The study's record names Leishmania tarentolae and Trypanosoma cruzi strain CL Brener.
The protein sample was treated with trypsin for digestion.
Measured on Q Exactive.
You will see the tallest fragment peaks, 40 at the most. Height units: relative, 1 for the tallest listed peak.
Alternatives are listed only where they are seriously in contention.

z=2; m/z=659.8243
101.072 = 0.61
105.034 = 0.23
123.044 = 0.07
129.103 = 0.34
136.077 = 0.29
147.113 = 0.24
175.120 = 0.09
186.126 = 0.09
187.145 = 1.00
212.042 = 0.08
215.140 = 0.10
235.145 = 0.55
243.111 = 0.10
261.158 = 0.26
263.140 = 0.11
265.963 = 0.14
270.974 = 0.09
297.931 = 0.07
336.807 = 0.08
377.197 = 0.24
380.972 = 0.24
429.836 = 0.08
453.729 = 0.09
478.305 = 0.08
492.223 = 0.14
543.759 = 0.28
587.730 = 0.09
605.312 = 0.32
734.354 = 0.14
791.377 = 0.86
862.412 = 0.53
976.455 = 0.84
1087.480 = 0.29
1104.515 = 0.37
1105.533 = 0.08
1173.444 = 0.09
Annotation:
175.12 y(1)
377.20 y(3)
492.22 y(4)
605.31 y(5)
734.35 y(6)
791.38 y(7)
862.41 y(8)
976.46 y(9)
1104.52 y(10)
215.14 b(2)
1087.48 y(10)-17
543.76 y(10)-18^2
187.15 a(2)
243.11 internal QN
101.07 imm. Q
Call: TLQNAGELDMAR
Assignment confidence: 0.99
Chemical formula: C53H91N17O20S
Precursor error: -0.5 ppm
Share of listed intensity explained: 63%
Cleavages seen: 9 of 11
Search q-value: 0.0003
Protein's organism: Trypanosoma cruzi
Observed mass: 1317.634 Da
Residues the ladder does not order: T1-L2, M10-A11